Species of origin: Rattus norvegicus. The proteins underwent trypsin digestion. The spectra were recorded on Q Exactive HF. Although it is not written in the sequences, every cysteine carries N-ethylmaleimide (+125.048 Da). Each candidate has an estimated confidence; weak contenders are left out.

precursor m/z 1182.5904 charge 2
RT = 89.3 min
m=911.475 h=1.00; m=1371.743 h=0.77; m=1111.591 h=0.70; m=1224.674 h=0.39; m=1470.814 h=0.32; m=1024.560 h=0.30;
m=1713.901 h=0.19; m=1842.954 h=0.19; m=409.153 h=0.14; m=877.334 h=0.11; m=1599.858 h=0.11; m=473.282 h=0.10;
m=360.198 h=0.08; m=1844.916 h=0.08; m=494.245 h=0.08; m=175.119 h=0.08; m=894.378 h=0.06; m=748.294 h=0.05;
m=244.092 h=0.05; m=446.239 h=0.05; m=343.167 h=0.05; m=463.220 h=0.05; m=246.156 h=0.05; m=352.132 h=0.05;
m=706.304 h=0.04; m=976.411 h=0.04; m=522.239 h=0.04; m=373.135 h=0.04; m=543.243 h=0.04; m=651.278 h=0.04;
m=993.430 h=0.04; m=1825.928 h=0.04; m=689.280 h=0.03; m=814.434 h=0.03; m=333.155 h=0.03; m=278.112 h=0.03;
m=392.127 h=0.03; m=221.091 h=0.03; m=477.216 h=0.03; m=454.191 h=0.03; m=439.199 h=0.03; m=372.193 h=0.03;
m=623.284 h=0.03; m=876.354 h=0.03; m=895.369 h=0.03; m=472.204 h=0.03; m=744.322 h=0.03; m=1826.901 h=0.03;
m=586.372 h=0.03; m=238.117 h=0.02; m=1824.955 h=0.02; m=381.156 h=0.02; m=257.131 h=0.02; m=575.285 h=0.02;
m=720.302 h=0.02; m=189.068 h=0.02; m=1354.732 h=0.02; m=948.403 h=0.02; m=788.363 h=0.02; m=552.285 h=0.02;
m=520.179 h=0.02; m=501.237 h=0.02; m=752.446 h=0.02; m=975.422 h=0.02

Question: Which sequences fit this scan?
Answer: GMYGIENEVFLSLPCILNAR, almost certain

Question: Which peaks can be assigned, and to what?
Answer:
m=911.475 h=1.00 y7; m=1371.743 h=0.77 y11; m=1111.591 h=0.70 y9; m=1224.674 h=0.39 y10; m=1470.814 h=0.32 y12; m=1024.560 h=0.30 y8;
m=1713.901 h=0.19 y14; m=1842.954 h=0.19 y15; m=409.153 h=0.14 b4; m=877.334 h=0.11 b8-NH3; m=1599.858 h=0.11 y13; m=473.282 h=0.10 y4;
m=360.198 h=0.08 y3; m=1844.916 h=0.08 ?; m=494.245 h=0.08 a5; m=175.119 h=0.08 y1; m=894.378 h=0.06 ?; m=748.294 h=0.05 b7-NH3;
m=244.092 h=0.05 internal-EN; m=446.239 h=0.05 ?; m=343.167 h=0.05 ?; m=463.220 h=0.05 internal-YGIE; m=246.156 h=0.05 y2; m=352.132 h=0.05 b3;
m=706.304 h=0.04 ?; m=976.411 h=0.04 b9-NH3; m=522.239 h=0.04 b5; m=373.135 h=0.04 internal-ENE; m=543.243 h=0.04 ?; m=651.278 h=0.04 b6;
m=993.430 h=0.04 b9; m=1825.928 h=0.04 y15-NH3; m=689.280 h=0.03 ?; m=814.434 h=0.03 ?; m=333.155 h=0.03 ?; m=278.112 h=0.03 ?;
m=392.127 h=0.03 ?; m=221.091 h=0.03 internal-YG; m=477.216 h=0.03 ?; m=454.191 h=0.03 ?; m=439.199 h=0.03 internal-LPC; m=372.193 h=0.03 ?;
m=623.284 h=0.03 a6; m=876.354 h=0.03 b8-H2O; m=895.369 h=0.03 ?; m=472.204 h=0.03 internal-ENEV; m=744.322 h=0.03 ?; m=1826.901 h=0.03 ?;
m=586.372 h=0.03 y5; m=238.117 h=0.02 ?; m=1824.955 h=0.02 ?; m=381.156 h=0.02 a4; m=257.131 h=0.02 ?; m=575.285 h=0.02 ?;
m=720.302 h=0.02 ?; m=189.068 h=0.02 b2; m=1354.732 h=0.02 ?; m=948.403 h=0.02 ?; m=788.363 h=0.02 ?; m=552.285 h=0.02 internal-LPCI;
m=520.179 h=0.02 ?; m=501.237 h=0.02 ?; m=752.446 h=0.02 ?; m=975.422 h=0.02 b9-H2O

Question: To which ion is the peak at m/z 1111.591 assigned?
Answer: The signal at m/z 1111.591 corresponds to y9, namely the last 9 residues (SLPCILNAR), charge 1+.

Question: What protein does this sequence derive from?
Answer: L-lactate dehydrogenase B chain (Ldhb, P42123), residues 280 to 299.

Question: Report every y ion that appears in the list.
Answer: y1, y2, y3, y4, y5, y7, y8, y9, y10, y11, y12, y13, y14 and y15.

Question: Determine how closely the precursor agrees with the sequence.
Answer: Error +0.4 ppm vs. calculated m/z 1182.5900.